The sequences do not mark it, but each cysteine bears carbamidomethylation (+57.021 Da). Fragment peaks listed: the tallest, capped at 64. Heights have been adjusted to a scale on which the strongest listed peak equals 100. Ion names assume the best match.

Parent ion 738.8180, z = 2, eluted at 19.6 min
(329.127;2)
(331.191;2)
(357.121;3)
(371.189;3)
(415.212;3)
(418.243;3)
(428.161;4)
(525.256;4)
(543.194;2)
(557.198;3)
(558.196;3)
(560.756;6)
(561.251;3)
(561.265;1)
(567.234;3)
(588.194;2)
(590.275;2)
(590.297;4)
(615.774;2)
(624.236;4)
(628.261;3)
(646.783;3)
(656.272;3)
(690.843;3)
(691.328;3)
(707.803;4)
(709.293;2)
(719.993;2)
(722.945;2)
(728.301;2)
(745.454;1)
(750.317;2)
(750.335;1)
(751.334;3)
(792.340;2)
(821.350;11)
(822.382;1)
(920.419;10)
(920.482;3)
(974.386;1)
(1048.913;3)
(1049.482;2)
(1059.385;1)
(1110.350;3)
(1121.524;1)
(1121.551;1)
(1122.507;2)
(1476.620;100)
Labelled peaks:
m/z 1476.620: parent
m/z 821.350: y_7
m/z 920.419: y_8
m/z 560.756: y_10 2+
m/z 590.297: y_5
m/z 428.161: b_3
m/z 656.272: b_5
m/z 357.121: b_2
m/z 557.198: b_4
m/z 418.243: y_3
m/z 709.293: b_6-H2O
m/z 750.317: y_6
m/z 329.127: a_2
m/z 1049.482: y_9
m/z 1059.385: b_9
Plausible peptides:
  Y(ph)LAEVACGDDRK	high
PTMs: phosphorylation on Y1
Calculated monoisotopic mass: 1475.6116 Da
Precursor mass error: +6.7 ppm
Share of listed intensity explained: 66%
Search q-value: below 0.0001
Neutral mass: 1475.621 Da
Order not fixed by the main ion series: Y1-L2, G8-D9, D10-K12

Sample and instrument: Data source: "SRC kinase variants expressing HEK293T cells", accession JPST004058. In terms of species, the sample is from Homo sapiens. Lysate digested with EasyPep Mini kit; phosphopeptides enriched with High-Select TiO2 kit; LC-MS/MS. The sample: strain: HEK293T; material: cell lysate; extract: TiO2 phosphopeptide enrichment. The proteins were cleaved with trypsin.